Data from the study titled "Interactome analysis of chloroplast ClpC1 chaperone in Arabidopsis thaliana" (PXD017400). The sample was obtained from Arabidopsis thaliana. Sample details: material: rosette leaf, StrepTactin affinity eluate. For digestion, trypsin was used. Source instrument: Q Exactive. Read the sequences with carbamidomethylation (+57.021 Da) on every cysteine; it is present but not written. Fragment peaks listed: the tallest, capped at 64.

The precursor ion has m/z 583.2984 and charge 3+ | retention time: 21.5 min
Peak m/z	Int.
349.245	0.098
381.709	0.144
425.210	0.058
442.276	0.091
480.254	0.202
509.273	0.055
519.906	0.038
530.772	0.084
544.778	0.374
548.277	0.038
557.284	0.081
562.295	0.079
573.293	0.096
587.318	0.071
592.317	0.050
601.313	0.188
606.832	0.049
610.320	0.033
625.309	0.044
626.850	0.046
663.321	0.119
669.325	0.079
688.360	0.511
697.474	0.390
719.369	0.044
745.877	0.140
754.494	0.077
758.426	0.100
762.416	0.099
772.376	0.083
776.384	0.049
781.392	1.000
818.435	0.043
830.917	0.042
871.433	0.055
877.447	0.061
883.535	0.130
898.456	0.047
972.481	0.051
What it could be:
* SVADARVGDTITHYSR, 0.99
Chemical formula: C73H118N24O26; Share of listed intensity explained: 42%; Bonds covered: 8 of 15; Source protein: Translation factor GUF1 homolog, chloroplastic (At5g08650, Q9FNM5); Residues: 345-360; Organism: Arabidopsis thaliana; Measured neutral mass: 1746.873 Da; Order not fixed by the main ion series: A5-D9, T12-H13, Y14-R16
Assignments:
  781.392 y14 2+
  688.360 y12 2+
  745.877 y13 2+
  663.321 y5
  772.376 y14-H2O 2+
  877.447 y7
  425.210 y3
  871.433 b9
  972.481 b10
  830.917 y15 2+